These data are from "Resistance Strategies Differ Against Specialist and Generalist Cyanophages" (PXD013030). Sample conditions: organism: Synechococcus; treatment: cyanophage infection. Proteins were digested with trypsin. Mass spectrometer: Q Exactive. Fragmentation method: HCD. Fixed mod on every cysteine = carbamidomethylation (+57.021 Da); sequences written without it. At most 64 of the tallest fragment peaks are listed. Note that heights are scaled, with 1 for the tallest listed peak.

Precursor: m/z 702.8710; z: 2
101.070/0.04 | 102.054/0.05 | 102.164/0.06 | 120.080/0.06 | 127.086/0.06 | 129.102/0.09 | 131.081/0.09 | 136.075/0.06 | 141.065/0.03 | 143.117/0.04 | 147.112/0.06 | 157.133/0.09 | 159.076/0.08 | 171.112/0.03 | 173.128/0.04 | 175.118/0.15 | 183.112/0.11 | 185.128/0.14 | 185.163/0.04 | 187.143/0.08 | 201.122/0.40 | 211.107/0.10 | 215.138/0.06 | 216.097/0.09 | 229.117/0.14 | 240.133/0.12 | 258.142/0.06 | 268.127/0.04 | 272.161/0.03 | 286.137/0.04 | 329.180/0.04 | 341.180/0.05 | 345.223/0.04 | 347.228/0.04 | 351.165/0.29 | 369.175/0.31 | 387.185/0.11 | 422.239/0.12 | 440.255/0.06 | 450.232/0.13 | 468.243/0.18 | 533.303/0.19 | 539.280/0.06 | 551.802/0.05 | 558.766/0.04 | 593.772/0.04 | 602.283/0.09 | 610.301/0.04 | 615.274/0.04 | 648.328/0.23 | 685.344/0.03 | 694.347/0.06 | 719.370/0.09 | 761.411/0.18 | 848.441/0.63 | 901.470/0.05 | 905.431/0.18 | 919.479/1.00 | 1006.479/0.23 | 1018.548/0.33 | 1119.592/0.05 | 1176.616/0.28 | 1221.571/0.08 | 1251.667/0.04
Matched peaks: {"a1": 102.054, "int. GT-CO": 131.081, "int. GT-H2O": 141.065, "int. VA-CO": 143.117, "int. GT": 159.076, "int. VA": 171.112, "y1": 175.118, "a2": 201.122, "b2-H2O": 211.107, "b2": 229.117, "a3": 258.142, "b3-H2O": 268.127, "int. TVA": 272.161, "b3": 286.137, "int. GTVA": 329.180, "y3": 345.223, "b4-H2O": 369.175, "b4": 387.185, "b5-H2O": 468.243, "y5": 533.303, "b6-H2O": 539.280, "y6": 648.328, "parent-NH3++": 694.347, "y7": 761.411, "y8": 848.441, "y9-H2O": 901.470, "y9": 919.479, "y10": 1018.548, "y11": 1119.592, "y12": 1176.616}
Top hit: EVGTVASIDTSGIR, 0.99
PTMs: none; Elemental formula: C58H101N17O23; Calculated mass: 1403.7256 Da; Intensity explained: 64%; Bonds covered: 10 of 13; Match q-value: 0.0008; Stretches of unproven order: E1-V2, T10-S11, G12-I13